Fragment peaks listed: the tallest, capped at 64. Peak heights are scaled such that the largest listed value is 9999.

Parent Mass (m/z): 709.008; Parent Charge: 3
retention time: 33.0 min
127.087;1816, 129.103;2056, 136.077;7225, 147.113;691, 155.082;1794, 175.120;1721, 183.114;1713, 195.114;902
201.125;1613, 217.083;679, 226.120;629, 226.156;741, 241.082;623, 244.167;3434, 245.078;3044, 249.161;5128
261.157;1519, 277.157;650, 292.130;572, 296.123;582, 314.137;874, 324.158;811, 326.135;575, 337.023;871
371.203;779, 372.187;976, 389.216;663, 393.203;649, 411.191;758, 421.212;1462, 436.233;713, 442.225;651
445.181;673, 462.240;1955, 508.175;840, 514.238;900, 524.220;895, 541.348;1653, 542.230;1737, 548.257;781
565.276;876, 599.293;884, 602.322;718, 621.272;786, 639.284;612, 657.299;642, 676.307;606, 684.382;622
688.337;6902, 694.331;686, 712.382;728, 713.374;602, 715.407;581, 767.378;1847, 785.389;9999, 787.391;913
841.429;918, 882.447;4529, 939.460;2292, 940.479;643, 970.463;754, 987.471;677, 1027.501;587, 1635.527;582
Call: LYQGHLQ[+0.9840]EESGPPPESMPK
Certainty: high
Modified residues: deamidation on Q7; Calculated mass: 2123.9834 Da; Explained intensity: 69%; Bonds covered: 12 of 18; Protein: Small ribosomal subunit protein mS40 (MRPS18B, Q9Y676); Residues: 219-237; Precursor neutral mass: 2124.002 Da
Peak labels:
| m/z | ion |
|---|---|
| 147.113 | y1 |
| 244.167 | y2 |
| 688.337 | y6 |
| 785.389 | y7 |
| 393.203 | y7++ |
| 882.447 | y8 |
| 939.460 | y9 |
| 277.157 | b2 |
| 462.240 | b4 |
| 599.293 | b5 |
| 712.382 | b6 |
| 841.429 | b7 |
| 421.212 | b7++ |
| 970.463 | b8 |
| 129.103 | y1-H2O |
| 226.156 | y2-H2O |
| 767.378 | y7-H2O |
| 249.161 | a2 |
| 684.382 | a6 |
| 127.087 | GP-CO internal |
| 155.082 | GP internal |
| 195.114 | PP internal |
| 217.083 | ES internal |
| 292.130 | YQ internal |
| 314.137 | PES internal |
| 324.158 | PPE internal |
| 411.191 | PPES internal |
| 436.233 | QGHL internal |
| 445.181 | PESM internal |
| 542.230 | PPESM internal |
| 639.284 | PPPESM internal |
| 136.077 | imm Y |

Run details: Species of origin: Homo sapiens. The proteins had been digested by trypsin. These are HCD spectra.